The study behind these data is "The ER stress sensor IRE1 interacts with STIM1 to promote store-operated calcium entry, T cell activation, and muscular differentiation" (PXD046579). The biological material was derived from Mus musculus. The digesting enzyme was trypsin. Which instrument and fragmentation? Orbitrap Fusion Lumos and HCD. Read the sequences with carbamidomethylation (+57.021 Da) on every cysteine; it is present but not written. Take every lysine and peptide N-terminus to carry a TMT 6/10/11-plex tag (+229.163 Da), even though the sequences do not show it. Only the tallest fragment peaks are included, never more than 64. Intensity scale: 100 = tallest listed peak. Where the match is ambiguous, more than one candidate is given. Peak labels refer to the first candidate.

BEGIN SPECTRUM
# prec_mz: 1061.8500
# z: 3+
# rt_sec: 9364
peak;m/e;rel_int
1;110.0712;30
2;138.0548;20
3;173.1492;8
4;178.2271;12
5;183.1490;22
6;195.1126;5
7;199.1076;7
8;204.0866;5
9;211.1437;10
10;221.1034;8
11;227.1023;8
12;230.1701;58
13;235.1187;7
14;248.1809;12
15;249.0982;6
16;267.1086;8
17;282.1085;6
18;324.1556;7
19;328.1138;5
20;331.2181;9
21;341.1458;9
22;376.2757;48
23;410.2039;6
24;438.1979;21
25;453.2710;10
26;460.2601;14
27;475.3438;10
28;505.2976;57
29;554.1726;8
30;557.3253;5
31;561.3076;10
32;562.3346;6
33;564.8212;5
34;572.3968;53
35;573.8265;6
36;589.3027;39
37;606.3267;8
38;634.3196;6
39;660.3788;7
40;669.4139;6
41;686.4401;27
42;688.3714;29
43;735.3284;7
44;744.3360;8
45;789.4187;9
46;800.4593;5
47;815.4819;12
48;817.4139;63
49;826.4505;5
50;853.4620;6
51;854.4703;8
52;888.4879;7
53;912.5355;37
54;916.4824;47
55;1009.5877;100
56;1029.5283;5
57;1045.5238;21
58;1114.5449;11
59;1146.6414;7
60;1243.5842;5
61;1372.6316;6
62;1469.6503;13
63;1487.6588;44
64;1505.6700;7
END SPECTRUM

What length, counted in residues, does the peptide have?
The peptide is 23 residues long.

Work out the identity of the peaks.
y1 = 376.2757; y2 = 475.3438; y3 = 572.3968; y4 = 686.4401; y5 = 815.4819; y6 = 912.5355; y7 = 1009.5877; y7++ = 505.2976; y8 = 1146.6414; y8++ = 573.8265; b1 = 331.2181; b2 = 460.2601; b3 = 589.3027; b4 = 688.3714; b5 = 817.4139; b6 = 916.4824; b7 = 1045.5238; y4-NH3 = 669.4139; y8-H2O++ = 564.8212; b8-H3PO4 = 1114.5449; b9-H3PO4 = 1243.5842; b10-H3PO4 = 1372.6316; b11-H3PO4 = 1487.6588; a3 = 561.3076; a4 = 660.3788; a5 = 789.4187; a6 = 888.4879; internal-PI-CO = 183.1490; internal-PP = 195.1126; internal-PE-CO = 199.1076; internal-PI = 211.1437; internal-PE = 227.1023; internal-HP = 235.1187; internal-EH-H2O = 249.0982; internal-EH = 267.1086; internal-PPE = 324.1556; internal-PEN = 341.1458; internal-PPEN = 438.1979; internal-PILE = 453.2710; internal-PPENPV = 634.3196; immonium H = 110.0712; cleaved tag = 230.1701

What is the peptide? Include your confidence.
TEEVEVES(ph)EEDPILEHPPENPVK (prob. 0.99)

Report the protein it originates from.
Protein IMPACT (Impact, O55091), residues 130 to 152.